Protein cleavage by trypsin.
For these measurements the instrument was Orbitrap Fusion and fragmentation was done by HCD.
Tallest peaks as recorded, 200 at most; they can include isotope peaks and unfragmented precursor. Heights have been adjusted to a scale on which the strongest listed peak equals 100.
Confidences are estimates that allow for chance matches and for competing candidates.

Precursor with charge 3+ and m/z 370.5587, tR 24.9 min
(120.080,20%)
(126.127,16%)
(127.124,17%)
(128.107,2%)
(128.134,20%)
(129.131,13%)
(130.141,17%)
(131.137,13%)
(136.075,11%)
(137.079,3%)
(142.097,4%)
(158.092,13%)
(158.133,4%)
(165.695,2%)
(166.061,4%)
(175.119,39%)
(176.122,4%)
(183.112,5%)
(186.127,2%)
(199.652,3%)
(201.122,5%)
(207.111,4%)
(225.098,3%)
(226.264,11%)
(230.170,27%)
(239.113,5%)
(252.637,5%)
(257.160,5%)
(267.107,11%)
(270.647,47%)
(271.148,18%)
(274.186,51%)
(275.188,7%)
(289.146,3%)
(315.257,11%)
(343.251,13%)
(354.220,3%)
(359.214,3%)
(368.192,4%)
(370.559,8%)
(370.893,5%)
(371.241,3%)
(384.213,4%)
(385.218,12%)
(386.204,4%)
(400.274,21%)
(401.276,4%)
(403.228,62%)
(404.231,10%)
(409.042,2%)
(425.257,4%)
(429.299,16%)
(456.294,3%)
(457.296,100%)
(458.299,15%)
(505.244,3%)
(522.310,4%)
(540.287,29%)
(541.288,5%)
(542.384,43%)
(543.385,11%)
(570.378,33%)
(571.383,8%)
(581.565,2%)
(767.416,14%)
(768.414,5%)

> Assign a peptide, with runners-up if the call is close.
[+229.1629]-IGGLHEVR [almost certain, 99%]

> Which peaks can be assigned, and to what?
ion	m/z
y1	175.119
y2	274.186
y3	403.228
y4	540.287
y4++	270.647
y7	767.416
y7++	384.213
b1	343.251
b2	400.274
b3	457.296
b4	570.378
b5++	354.220
y1-NH3	158.092
y2-NH3	257.160
y3-H2O	385.218
y3-NH3	386.204
a1	315.257
a3	429.299
a4	542.384
parent+++	370.559
int(HE-CO)	239.113
int(HE)	267.107
whole tag	230.170
tag reporter	126.127
tag reporter	127.124
tag reporter	128.134
tag reporter	129.131
tag reporter	130.141
tag reporter	131.137
y1 isotope	176.122
y4++ isotope	271.148
y2 isotope	275.188
parent+++ isotope	370.893
b2 isotope	401.276
y3 isotope	404.231
b3 isotope	458.299
y4 isotope	541.288
a4 isotope	543.385
b4 isotope	571.383
y7 isotope	768.414

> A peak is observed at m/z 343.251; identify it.
For m/z 343.251, the assignment is b1: the first residue (I), charge 1+.

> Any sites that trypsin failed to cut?
The peptide contains none.